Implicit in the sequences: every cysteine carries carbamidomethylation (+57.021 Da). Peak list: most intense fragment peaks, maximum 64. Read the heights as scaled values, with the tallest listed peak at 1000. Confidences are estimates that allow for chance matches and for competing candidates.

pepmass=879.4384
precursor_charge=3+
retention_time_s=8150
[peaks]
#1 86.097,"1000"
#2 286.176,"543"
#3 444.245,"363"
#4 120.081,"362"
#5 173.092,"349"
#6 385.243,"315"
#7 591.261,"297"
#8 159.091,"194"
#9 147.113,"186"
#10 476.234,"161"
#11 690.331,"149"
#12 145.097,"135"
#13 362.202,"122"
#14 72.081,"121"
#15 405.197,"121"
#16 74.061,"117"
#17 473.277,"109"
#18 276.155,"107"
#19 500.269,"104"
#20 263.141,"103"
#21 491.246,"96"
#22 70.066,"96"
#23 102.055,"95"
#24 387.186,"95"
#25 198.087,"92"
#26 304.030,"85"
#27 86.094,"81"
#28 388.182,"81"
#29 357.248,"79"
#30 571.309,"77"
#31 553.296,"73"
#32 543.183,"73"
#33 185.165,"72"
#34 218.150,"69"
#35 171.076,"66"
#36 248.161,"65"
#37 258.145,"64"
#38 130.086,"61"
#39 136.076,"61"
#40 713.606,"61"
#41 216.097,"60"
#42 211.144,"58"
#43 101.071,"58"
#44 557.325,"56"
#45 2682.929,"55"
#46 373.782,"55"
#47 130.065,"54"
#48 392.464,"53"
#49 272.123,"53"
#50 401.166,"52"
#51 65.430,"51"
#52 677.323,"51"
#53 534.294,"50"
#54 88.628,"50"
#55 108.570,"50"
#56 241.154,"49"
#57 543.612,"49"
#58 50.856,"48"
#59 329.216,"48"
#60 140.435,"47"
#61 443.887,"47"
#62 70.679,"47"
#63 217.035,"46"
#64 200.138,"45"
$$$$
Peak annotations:
m/z 147.113: y1
m/z 74.061: y1(2+)
m/z 276.155: y2
m/z 405.197: y3
m/z 476.234: y4
m/z 591.261: y5
m/z 690.331: y6
m/z 173.092: b2
m/z 286.176: b3
m/z 385.243: b4
m/z 500.269: b5
m/z 571.309: b6
m/z 130.086: y1-NH3
m/z 258.145: y2-H2O
m/z 387.186: y3-H2O
m/z 553.296: b6-H2O
m/z 145.097: a2
m/z 357.248: a4
m/z 72.081: Imm-V
m/z 86.097: Imm-L/I
m/z 102.055: Imm-E
Peptide candidates:
1. TALVDASGVASLLTTSEACVVDAEEK [good, 90%]
Calculated monoisotopic mass: 2635.2898 Da; Error: +1.3 ppm; Backbone bonds with an ion: 11 of 25; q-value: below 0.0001; From protein: Hsp60-like protein (CNAG_03891, J9VJ21); Residues: 535-560
Probable second peptide in the scan: GSAATFNDWEEFGGSTWNWENTK, charge 3, m/z 878.71; its peaks: b3 216.097, y2 248.161, y3 362.202, b5 388.182, y4 491.246, y5 677.323

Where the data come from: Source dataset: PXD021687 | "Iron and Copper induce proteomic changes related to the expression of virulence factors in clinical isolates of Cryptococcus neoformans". Sample from Cryptococcus neoformans VNI. Sample conditions: strain: clinical isolate 2807 (VNI); material: cytoplasmic protein extract of yeast cells; medium: minimal medium. The protease here was trypsin. For these measurements the instrument was Q Exactive HF.